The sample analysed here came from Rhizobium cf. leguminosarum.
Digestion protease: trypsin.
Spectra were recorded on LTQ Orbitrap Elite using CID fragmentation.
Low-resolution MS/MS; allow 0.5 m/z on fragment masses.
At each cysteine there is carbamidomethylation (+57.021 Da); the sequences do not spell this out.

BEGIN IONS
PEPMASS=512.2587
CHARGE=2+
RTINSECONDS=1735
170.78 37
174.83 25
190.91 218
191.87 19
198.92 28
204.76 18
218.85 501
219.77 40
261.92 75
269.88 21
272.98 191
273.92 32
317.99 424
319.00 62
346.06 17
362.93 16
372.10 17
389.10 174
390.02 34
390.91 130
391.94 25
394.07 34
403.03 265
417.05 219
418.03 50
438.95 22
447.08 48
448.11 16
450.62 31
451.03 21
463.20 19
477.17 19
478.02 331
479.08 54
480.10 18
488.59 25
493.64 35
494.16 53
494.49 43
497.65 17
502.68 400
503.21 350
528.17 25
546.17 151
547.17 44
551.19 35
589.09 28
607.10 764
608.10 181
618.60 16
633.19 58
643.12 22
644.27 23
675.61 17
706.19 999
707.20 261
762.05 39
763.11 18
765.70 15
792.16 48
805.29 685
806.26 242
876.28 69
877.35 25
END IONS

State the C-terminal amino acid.
Arginine, i.e. R.

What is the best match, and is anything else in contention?
FAVVESESR
Reliability: 99%

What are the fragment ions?
174.83 (y1) | 261.92 (y2) | 390.91 (y3) | 478.02 (y4) | 607.10 (y5) | 706.19 (y6) | 805.29 (y7) | 403.03 (y7(2+)) | 876.28 (y8) | 218.85 (b2) | 317.99 (b3) | 417.05 (b4) | 546.17 (b5) | 633.19 (b6) | 589.09 (y5-H2O) | 528.17 (b5-H2O) | 190.91 (a2) | 389.10 (a4) | 503.21 (p-H2O(2+)) | 391.94 (y3 M+1) | 418.03 (b4 M+1) | 479.08 (y4 M+1) | 547.17 (b5 M+1) | 608.10 (y5 M+1) | 707.20 (y6 M+1) | 806.26 (y7 M+1) | 877.35 (y8 M+1)

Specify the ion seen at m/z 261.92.
The peak at m/z 261.92 is assigned to y2, which represents the last 2 residues (SR), charge 1+.

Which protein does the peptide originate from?
Translation initiation factor IF-2 (infB, A0AAE2SYS8, Rhizobium leguminosarum), residues 669 to 677 (other genes whose proteins hold it: 1).

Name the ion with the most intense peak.
What appears at m/z 706.19 is y6, namely the last 6 residues (VESESR), charge 1+.

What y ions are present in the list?
y1, y2, y3, y4, y5, y6, y7 and y8.